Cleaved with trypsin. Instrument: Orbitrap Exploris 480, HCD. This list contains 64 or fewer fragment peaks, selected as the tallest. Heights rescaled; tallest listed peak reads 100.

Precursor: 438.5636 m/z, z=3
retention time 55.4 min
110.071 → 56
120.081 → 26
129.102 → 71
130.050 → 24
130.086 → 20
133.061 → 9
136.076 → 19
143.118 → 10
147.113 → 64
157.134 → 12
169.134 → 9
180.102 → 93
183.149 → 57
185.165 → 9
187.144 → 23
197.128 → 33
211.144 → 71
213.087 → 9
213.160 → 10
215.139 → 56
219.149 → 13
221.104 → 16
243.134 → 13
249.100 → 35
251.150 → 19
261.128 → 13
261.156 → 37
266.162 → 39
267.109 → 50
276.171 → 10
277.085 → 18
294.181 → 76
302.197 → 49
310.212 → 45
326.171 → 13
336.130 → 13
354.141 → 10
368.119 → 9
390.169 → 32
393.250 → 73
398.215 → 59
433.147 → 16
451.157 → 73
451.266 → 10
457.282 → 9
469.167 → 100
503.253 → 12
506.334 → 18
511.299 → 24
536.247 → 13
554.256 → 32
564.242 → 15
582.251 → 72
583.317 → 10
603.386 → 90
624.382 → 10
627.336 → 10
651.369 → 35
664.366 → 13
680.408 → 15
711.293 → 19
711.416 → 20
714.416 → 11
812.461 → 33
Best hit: EHSDIEPIVFK [99%]
Modifications: none
Mass error: +2.0 ppm
Explained intensity: 65%
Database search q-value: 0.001
Observed mass: 1312.669 Da
Order not fixed by the main ion series: E1-H2
Assignments: 110.071: immonium H; 120.081: immonium F; 129.102: y1-H2O; 130.086: y1-NH3; 147.113: y1; 183.149: int(PI-CO); 185.165: int(IV-CO); 197.128: y3++; 211.144: int(PI); 213.160: int(IV); 215.139: int(IE-CO); 243.134: int(IE); 249.100: b2-H2O; 267.109: b2; 276.171: y2-H2O; 294.181: y2; 302.197: y5++; 310.212: int(PIV); 336.130: b3-H2O; 354.141: b3; 393.250: y3; 451.157: b4-H2O; 457.282: int(PIVF); 469.167: b4; 506.334: y4; 554.256: a5; 564.242: b5-H2O; 582.251: b5; 603.386: y5; 711.293: b6; 714.416: y6-H2O
Probable co-eluting peptide: LM[+15.9949]EITSLLHKN, 3+, precursor 438.91. Ions: 133.061: y1; 261.128: b2; 261.156: y2; 390.169: b3; 398.215: y3; 503.253: b4; 511.299: y4; 624.382: y5; 711.416: y6; 812.461: y7